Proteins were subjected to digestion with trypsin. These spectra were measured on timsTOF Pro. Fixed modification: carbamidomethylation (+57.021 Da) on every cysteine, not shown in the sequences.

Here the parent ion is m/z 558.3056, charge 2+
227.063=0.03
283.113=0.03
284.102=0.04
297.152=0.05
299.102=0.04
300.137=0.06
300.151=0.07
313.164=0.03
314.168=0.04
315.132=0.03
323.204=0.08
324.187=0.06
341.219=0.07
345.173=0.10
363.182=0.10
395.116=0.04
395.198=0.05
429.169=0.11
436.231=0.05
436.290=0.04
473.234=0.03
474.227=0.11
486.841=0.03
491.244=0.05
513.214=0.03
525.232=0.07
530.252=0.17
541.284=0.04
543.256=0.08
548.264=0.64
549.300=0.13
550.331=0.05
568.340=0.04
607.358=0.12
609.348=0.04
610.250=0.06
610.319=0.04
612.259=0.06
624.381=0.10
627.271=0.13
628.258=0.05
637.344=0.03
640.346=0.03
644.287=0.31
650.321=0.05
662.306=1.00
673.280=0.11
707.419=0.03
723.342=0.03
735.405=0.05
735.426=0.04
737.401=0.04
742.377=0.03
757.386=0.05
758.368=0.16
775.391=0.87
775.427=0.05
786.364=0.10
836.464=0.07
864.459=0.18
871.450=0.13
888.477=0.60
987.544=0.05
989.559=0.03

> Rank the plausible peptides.
QVILNGQESK
ID confidence: 99%
Alternative assignments: -

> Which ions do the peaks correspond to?
662.306 is y6, 775.391 is y7, 548.264 is y5, 888.477 is y8, 864.459 is b8-18, 530.252 is y5-18, 758.368 is y7-17, 871.450 is y8-17, 549.300 is precursor-18^2+, 607.358 is b6-18, 429.169 is internal NGQE, 345.173 is y3-18, 363.182 is y3, 323.204 is b3-18, 341.219 is b3, 324.187 is b3-17, 757.386 is y7-18, 987.544 is y9, 735.405 is b7-18, 491.244 is y4, 436.231 is y8-17^2+, 550.331 is b5-18, 568.340 is b5, 436.290 is b4-18, 473.234 is y4-18

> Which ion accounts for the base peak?
The peak at m/z 662.306 is assigned to y6, which represents the last 6 residues (NGQESK), charge 1+.